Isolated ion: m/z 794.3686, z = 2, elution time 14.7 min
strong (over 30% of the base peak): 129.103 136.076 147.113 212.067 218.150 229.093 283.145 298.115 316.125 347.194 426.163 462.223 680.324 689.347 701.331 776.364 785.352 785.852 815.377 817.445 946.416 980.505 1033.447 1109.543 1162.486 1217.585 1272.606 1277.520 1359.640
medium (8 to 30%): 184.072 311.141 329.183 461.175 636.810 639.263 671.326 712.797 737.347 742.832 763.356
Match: NNSYEYKNIDEAK
Confidence: 99%
Monoisotopic mass: 1586.7213 Da; Precursor error: +0.9 ppm; Intensity explained: 64%; Bonds covered: 11 of 12; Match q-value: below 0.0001; Source protein: Nitrogen-fixing NifU domain-containing protein (Celly_1898, F0RCM4); Measured neutral mass: 1586.723 Da
Fragment assignments:
mz,ion
129.103,y1-H2O
136.076,imm(Y)
147.113,y1
212.067,b2-NH3
218.150,y2
229.093,b2
298.115,b3-H2O
316.125,b3
329.183,y3-H2O
347.194,y3
461.175,b4-H2O
462.223,y4
636.810,y10++
680.324,y11++
689.347,y6
712.797,b12-NH3++
737.347,y12++
785.352,p-H2O++
785.852,p-NH3++
817.445,y7
980.505,y8
1109.543,y9
1272.606,y10
1359.640,y11
Likely also present: YFDESMNSNTHSR, 2+, precursor 794.33. Ions: b2 311.141, b3 426.163, y6 701.331, y7 815.377, y8 946.416, y9 1033.447, y10 1162.486, y11 1277.520

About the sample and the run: Organisms in this study: Cellulophaga lytica and Pseudosulfitobacter pseudonitzschiae. Experimental condition: material: cells from agar colonies; medium: RMAR agar (1.2% agar). Digestion of the proteins employed trypsin. Acquisition details: instrument Orbitrap Exploris 480, fragmentation HCD.